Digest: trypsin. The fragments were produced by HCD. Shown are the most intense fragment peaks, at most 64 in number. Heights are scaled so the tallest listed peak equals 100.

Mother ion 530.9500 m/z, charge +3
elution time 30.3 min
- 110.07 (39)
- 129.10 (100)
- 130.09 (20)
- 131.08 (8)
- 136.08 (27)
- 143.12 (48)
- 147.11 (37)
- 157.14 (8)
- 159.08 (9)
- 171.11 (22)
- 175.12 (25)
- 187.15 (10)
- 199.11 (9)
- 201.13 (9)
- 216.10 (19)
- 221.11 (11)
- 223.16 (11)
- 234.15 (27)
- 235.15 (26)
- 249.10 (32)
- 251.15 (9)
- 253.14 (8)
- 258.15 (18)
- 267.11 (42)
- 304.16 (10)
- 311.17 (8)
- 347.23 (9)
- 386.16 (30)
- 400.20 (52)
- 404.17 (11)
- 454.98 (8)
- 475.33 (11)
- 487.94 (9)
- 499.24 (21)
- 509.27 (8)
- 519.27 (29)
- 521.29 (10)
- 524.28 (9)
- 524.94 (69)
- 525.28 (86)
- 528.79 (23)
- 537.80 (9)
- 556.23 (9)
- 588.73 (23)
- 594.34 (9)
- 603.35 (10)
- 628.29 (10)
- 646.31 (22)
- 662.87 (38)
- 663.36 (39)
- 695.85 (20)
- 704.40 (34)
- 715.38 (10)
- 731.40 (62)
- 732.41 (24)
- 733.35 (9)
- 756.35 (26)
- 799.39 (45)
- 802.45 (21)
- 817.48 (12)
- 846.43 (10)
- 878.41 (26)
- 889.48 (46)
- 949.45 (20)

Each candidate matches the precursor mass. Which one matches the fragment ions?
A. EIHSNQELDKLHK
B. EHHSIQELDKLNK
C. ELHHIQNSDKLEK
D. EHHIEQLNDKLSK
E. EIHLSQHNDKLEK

Answer: D, EHHIEQLNDKLSK.

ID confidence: firm, 99%
Fragment ions: y1-H2O+ at 129.10, parent-NH3+++ at 525.28, parent-H2O+++ at 524.94, y12++ at 731.40, b2+ at 267.11, y11++ isotope at 663.36, immonium H at 110.07, y11++ at 662.87, y1+ at 147.11, y6+ at 704.40, b2-H2O+ at 249.10, b3-H2O+ at 386.16, y2+ at 234.15, b6-H2O+ at 756.35, y9-H2O++ at 528.79, b5+ at 646.31, b4-H2O+ at 499.24, y1-NH3+ at 130.09, y7+ at 817.48, b3+ at 404.17, internal HI-CO at 223.16, y4+ at 475.33, b5-H2O+ at 628.29, y12+++ at 487.94, y3+ at 347.23, y10++ at 594.34, internal HI at 251.15, internal LS at 201.13, y9++ at 537.80